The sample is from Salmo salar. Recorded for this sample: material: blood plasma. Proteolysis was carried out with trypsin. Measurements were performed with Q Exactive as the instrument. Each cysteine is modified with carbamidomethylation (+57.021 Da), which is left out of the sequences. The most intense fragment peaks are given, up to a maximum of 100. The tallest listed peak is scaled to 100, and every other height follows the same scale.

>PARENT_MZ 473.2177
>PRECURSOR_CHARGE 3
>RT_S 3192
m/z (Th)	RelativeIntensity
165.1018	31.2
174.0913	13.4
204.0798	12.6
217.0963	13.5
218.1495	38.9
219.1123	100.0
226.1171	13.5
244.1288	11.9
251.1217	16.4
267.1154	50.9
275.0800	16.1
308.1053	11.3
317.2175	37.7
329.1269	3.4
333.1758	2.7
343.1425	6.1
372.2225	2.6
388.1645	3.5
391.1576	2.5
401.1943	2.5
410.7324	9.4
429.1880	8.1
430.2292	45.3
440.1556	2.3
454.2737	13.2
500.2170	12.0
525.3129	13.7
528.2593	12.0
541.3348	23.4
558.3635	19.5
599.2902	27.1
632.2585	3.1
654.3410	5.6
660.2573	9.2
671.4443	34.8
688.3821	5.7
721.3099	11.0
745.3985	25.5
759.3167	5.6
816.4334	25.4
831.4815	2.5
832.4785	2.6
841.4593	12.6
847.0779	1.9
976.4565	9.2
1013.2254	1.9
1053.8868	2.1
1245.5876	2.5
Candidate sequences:
1) YMFCAGYAHVAK, very high
PTMs: only the fixed ones; Calculated monoisotopic mass: 1416.6319 Da; Error: -0.4 ppm; Protein: Coagulation factor IX (f9a, A0A1S3STQ4); Taxon: Salmo salar; Residues the ladder does not order: Y1-F3, A11-K12
Fragment annotation:
mz,ion
218.1495,y2
267.1154,a2
317.2175,y3
429.1880,int. GYAH
454.2737,y4
525.3129,y5
688.3821,y6
745.3985,y7
816.4334,y8
976.4565,y9